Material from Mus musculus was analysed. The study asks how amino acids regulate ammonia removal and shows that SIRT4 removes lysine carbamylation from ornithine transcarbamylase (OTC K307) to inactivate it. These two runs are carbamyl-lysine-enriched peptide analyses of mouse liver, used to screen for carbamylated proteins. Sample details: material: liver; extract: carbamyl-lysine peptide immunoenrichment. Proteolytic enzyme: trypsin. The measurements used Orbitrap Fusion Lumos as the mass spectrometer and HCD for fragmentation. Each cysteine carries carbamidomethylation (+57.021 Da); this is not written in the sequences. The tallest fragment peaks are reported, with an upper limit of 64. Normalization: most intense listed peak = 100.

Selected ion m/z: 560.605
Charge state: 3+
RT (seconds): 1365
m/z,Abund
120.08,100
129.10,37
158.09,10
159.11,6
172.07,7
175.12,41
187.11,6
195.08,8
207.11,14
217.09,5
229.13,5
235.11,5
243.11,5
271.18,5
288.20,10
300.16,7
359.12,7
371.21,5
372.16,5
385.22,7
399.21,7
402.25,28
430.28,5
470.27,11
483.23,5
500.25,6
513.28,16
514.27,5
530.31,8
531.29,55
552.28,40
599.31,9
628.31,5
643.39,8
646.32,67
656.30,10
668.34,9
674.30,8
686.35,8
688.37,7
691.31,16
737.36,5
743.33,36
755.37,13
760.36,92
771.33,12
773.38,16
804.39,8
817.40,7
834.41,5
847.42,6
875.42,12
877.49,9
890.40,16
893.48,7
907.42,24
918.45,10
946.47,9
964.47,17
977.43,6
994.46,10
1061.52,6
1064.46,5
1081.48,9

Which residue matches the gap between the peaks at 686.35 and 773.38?
Delta = 87.03; match: serine (S) (residue mass 87.03).

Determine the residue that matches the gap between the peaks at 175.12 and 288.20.
A gap of 113.08 fits leucine or isoleucine (L/I), residue mass 113.08.

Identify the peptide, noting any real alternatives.
1. VKGNAESSFNDENLR (confident, 98%)

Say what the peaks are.
175.12 is y1; 288.20 is y2; 402.25 is y3; 531.29 is y4; 646.32 is y5; 760.36 is y6; 907.42 is y7; 994.46 is y8; 1081.48 is y9; 470.27 is b5; 599.31 is b6; 300.16 is b6 2+; 686.35 is b7; 773.38 is b8; 158.09 is y1-NH3; 271.18 is y2-NH3; 385.22 is y3-NH3; 513.28 is y4-H2O; 514.27 is y4-NH3; 628.31 is y5-H2O; 743.33 is y6-NH3; 890.40 is y7-NH3; 977.43 is y8-NH3; 1064.46 is y9-NH3; 668.34 is b7-H2O; 755.37 is b8-H2O; 172.07 is GN internal; 359.12 is NDE internal; 371.21 is KGNA internal; 120.08 is immonium F
Probably co-isolated: RFEEELAAR/2 at m/z 560.79, with 430.28 is y4; 691.31 is b5; 804.39 is b6; 817.40 is y7; 875.42 is b7; 946.47 is b8; 964.47 is y8